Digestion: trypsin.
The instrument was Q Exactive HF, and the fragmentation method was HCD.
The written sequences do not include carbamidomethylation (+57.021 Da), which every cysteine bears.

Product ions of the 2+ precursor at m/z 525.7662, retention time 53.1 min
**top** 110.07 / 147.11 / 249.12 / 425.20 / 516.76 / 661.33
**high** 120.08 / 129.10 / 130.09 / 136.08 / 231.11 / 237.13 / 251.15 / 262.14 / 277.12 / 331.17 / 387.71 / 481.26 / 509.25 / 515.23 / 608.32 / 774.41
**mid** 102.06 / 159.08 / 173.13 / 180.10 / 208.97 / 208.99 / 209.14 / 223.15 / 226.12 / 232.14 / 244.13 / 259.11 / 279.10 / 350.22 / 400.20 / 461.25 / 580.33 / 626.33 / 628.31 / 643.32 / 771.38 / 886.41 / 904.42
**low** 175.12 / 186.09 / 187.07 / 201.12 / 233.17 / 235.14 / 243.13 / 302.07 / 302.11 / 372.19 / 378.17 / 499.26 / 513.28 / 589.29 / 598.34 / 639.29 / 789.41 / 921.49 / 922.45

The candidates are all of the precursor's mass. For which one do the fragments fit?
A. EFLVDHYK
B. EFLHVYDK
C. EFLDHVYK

B, which is EFLHVYDK.

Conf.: 99%
What each peak is:
| m/z | ion |
|---|---|
| 102.06 | a1 |
| 110.07 | imm. H |
| 120.08 | imm. F |
| 129.10 | y1-H2O |
| 130.09 | y1-NH3 |
| 136.08 | imm. Y |
| 147.11 | y1 |
| 209.14 | int(HV-CO) |
| 223.15 | int(LH-CO) |
| 237.13 | int(HV) |
| 244.13 | y2-H2O |
| 249.12 | a2 |
| 251.15 | int(LH) |
| 259.11 | b2-H2O |
| 262.14 | y2 |
| 277.12 | b2 |
| 279.10 | int(YD) |
| 331.17 | y5++ |
| 350.22 | int(LHV) |
| 372.19 | b3-H2O |
| 378.17 | int(VYD) |
| 387.71 | y6++ |
| 400.20 | int(HVY) |
| 425.20 | y3 |
| 461.25 | y7++ |
| 509.25 | b4-H2O |
| 513.28 | int(LHVY) |
| 515.23 | int(HVYD) |
| 516.76 | p-H2O++ |
| 598.34 | a5 |
| 608.32 | b5-H2O |
| 626.33 | b5 |
| 643.32 | y5-H2O |
| 661.33 | y5 |
| 771.38 | b6-H2O |
| 774.41 | y6 |
| 886.41 | b7-H2O |
| 904.42 | b7 |
| 921.49 | y7 |